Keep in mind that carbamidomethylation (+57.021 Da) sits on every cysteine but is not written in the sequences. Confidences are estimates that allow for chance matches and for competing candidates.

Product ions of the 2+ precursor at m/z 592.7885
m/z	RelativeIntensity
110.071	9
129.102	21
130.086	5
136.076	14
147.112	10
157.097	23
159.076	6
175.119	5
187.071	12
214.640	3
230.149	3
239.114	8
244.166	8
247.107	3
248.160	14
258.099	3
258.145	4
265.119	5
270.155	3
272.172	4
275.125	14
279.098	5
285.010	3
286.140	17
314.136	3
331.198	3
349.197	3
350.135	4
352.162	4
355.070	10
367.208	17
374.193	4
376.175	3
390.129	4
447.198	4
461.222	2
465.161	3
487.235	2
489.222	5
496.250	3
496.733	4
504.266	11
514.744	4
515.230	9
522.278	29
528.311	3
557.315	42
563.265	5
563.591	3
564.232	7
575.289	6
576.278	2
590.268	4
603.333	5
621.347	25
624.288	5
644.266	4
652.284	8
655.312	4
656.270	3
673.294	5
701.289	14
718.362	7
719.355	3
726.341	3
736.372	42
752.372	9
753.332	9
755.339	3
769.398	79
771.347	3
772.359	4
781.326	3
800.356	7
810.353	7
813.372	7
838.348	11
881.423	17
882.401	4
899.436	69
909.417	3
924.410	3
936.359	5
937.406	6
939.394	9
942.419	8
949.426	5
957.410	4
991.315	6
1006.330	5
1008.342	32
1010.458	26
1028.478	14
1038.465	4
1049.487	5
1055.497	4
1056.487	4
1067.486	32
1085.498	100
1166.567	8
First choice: VGEYDVHHTK
Certainty: very high
Alternatives: none in contention
Mods: none | Elemental formula: C52H77N15O17 | Calculated mass: 1183.5622 Da | Intensity explained: 57% | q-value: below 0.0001 | Order not shown by the fragments: none
Annotation: 110.07: imm H, 129.10: a2, 130.09: y1-NH3, 136.08: imm Y, 147.11: y1, 157.10: b2, 159.08: int GE-CO, 187.07: int GE, 230.15: y2-H2O, 239.11: int HT, 248.16: y2, 258.15: a3, 275.13: int HH, 279.10: int YD, 286.14: b3, 350.14: int GEY, 352.16: int DVH, 367.21: y3-H2O, 374.19: int VHH, 376.18: int HHT, 465.16: int GEYD, 489.22: int DVHH, 504.27: y4-H2O, 514.74: y8 2+, 522.28: y4, 564.23: b5, 603.33: y5-H2O, 621.35: y5, 718.36: y6-H2O, 736.37: y6, 772.36: a7, 800.36: b7, 881.42: y7-H2O, 882.40: y7-NH3, 899.44: y7, 909.42: a8, 937.41: b8, 1028.48: y8, 1038.47: b9, 1067.49: y9-H2O, 1085.50: y9
Probable co-eluting peptide: KLESYGSQSGK, charge 2, m/z 592.30; its peaks: 726.34: y7, 813.37: y8, 942.42: y9, 1055.50: y10

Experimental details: Recorded for this sample: organism: Cuerna striata; material: spermatostyles (pooled from several males); extract: SDS-PAGE gel slice, in-gel tryptic digest; fraction: gel slice 4. Digestion: trypsin. Mass spectrometer used: Orbitrap Fusion Lumos.